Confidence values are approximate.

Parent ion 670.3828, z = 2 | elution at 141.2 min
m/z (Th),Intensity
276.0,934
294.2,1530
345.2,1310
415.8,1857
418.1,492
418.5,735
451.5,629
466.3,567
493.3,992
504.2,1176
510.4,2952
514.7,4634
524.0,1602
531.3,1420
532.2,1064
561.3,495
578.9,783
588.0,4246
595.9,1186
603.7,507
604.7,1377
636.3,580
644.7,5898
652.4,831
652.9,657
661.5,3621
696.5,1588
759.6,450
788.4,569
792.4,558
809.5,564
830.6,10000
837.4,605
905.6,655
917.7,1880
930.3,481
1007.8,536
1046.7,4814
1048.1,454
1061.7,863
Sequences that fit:
* [TMTpro]-IILWSEQF | firm
Theoretical neutral mass: 1338.7508 Da
Matched intensity: 56%
Bonds covered: 6 of 7
Organism: Mus musculus
Cleavage: one end was not made by the enzyme
Ions assigned: 294.2 y2, 418.5 b1, 493.3 y4-NH3, 510.4 y4, 531.3 b2, 644.7 b3, 661.5 precursor-H2O 2+, 696.5 y5, 792.4 y6-NH3, 809.5 y6, 830.6 b4, 905.6 y7-NH3, 917.7 b5, 1046.7 b6

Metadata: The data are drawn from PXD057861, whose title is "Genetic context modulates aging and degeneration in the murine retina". The sample under study is from Mus musculus. Proteomics part of a multi-omics study of retinal aging across nine genetically diverse mouse strains (C57BL/6J, 129S1/SvImJ, NZO/HlLtJ, WSB/EiJ, CAST/EiJ, PWK/PhJ, NOD/ShiLtJ, A/J, BALB/cJ) at 4, 12 and 18+ months in both sexes. Retinal samples were randomized into TMTpro 16-plex multiplexes with a pooled carrier channel, so each run mixes strains and ages. Protease for the digest: trypsin. Recorded with CID fragmentation (instrument: Orbitrap Eclipse). Expect fragment mass errors of up to 0.5 m/z.